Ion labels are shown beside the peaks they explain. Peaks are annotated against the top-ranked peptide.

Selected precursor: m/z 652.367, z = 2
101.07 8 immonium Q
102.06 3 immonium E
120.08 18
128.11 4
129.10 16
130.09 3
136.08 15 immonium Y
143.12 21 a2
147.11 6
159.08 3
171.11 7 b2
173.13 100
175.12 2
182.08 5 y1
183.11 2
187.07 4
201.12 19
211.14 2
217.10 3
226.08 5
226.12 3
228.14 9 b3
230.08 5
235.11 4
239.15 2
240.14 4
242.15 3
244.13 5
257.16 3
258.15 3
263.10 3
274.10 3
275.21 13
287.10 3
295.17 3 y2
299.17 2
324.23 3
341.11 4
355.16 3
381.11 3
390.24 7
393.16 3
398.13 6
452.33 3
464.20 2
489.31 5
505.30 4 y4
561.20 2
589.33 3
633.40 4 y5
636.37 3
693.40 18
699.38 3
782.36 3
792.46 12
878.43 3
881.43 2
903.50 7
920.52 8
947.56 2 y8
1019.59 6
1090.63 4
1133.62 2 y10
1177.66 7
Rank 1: AVGESVQKPLLY
Conf.: 0.85
Alternative assignments: another sequence or form, probability 0.15
Modified residues: none
Molecular formula: C60H98N14O18
Theoretical neutral mass: 1302.7184 Da
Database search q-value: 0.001
Precursor neutral mass: 1302.719 Da
Order taken from the database: A1-V2, S5-Q7, P9-L10

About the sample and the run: Experimental condition: organism: mouse cecal microbiota; treatment: 100% U-13C glucose labelling; medium: deoxygenated M9 medium with 0.3 g/L sodium thioglycolate; setting: anaerobic incubation. The protein sample was treated with trypsin for digestion. Instrument: Orbitrap Fusion Lumos; fragmentation: HCD.